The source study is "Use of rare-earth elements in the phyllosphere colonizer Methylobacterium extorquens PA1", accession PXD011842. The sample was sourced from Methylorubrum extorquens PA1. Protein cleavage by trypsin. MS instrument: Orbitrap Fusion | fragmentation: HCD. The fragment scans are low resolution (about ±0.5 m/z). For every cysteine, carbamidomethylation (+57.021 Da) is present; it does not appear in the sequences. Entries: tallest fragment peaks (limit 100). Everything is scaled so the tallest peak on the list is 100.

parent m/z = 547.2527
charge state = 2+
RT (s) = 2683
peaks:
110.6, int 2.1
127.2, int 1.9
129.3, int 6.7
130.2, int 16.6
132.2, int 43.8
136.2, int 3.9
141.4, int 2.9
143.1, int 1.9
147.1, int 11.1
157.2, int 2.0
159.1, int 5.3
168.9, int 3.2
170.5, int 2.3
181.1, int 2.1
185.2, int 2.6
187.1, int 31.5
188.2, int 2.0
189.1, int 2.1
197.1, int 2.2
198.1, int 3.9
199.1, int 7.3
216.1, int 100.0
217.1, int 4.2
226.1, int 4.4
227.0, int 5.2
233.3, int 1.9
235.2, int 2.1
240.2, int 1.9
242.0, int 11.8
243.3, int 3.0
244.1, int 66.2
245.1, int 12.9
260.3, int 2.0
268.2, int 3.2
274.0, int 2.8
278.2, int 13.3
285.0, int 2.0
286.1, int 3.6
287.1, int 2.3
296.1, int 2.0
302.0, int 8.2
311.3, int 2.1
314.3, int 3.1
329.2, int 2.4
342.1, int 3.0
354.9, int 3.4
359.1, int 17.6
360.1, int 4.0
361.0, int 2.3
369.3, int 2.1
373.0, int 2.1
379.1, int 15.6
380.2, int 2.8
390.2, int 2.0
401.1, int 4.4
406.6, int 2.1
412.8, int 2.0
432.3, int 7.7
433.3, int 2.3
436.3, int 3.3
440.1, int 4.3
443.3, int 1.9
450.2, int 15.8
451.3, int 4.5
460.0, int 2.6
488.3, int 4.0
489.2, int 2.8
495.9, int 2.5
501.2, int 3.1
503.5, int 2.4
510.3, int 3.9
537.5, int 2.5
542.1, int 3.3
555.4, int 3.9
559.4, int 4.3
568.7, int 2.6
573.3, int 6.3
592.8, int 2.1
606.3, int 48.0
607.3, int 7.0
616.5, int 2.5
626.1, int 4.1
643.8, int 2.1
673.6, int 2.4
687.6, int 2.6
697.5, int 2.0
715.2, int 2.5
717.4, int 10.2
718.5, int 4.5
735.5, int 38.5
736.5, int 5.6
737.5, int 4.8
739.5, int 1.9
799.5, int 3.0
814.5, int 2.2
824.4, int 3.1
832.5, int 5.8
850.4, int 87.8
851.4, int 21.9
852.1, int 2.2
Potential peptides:
1. GWDEGVATMK	almost certain
Modifications: none
Chemical formula: C47H72N12O16S
Protein: Peptidyl-prolyl cis-trans isomerase (Mchl_5109, B7KU82)
Protein positions: 91-100
Measured neutral mass: 1092.491 Da
Residues the ladder does not order: G1-W2, G5-V6
Annotated peaks:
y1-NH3: 130.2
y1: 147.1
immonium W: 159.1
a2: 216.1
b2-H2O: 226.1
b2: 244.1
y2: 278.2
b3: 359.1
b3 iso1: 360.1
y3: 379.1
y3 iso1: 380.2
y4: 450.2
y4 iso1: 451.3
y6: 606.3
y6 iso1: 607.3
b7: 715.2
y7-H2O: 717.4
y7-H2O iso1: 718.5
y7: 735.5
y7 iso1: 736.5
y8: 850.4
y8 iso1: 851.4